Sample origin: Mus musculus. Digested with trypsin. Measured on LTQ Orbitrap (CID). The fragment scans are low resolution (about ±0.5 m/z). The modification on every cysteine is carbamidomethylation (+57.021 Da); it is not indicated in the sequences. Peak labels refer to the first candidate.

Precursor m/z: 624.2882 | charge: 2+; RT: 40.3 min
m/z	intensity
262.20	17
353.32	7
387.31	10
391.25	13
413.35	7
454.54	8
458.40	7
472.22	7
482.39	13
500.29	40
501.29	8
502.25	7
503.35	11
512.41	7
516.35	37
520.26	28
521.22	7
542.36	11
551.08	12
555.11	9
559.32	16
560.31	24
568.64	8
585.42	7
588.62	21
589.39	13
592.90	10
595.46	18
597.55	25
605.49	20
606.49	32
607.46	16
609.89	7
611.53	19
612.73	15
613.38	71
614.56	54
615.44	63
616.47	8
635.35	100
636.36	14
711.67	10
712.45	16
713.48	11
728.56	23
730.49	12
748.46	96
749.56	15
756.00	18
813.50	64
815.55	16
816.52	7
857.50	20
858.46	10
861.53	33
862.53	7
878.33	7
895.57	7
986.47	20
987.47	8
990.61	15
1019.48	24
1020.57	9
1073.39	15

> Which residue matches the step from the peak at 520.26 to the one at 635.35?
Spacing 115.09 -> aspartate (D), residue mass 115.03.

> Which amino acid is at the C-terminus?
R (arginine).

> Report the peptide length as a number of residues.
11 residues.

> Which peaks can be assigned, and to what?
262.20 y2, 387.31 b4, 391.25 y3, 472.22 a5, 500.29 b5, 501.29 b5+i, 520.26 y4, 521.22 y4+i, 560.31 y9(2+), 585.42 a6, 595.46 b6-H2O, 613.38 b6, 615.44 precursor-H2O(2+), 635.35 y5, 636.36 y5+i, 728.56 b7, 748.46 y6, 749.56 y6+i, 857.50 b8, 858.46 b8+i, 861.53 y7, 862.53 y7+i, 986.47 b9, 987.47 b9+i, 990.61 y8, 1073.39 b10

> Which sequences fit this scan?
GAEELLDEESR (confident)

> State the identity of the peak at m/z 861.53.
What appears at m/z 861.53 is y7, namely the last 7 residues (LLDEESR), charge 1+.

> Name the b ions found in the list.
b4, b5, b6, b7, b8, b9 and b10.

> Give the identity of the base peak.
m/z 635.35 is labelled y5, which refers to the last 5 residues (DEESR), charge 1+.

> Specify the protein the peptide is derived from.
Coiled-coil domain-containing protein 93 (Ccdc93, Q8R3S9), residues 61 to 71.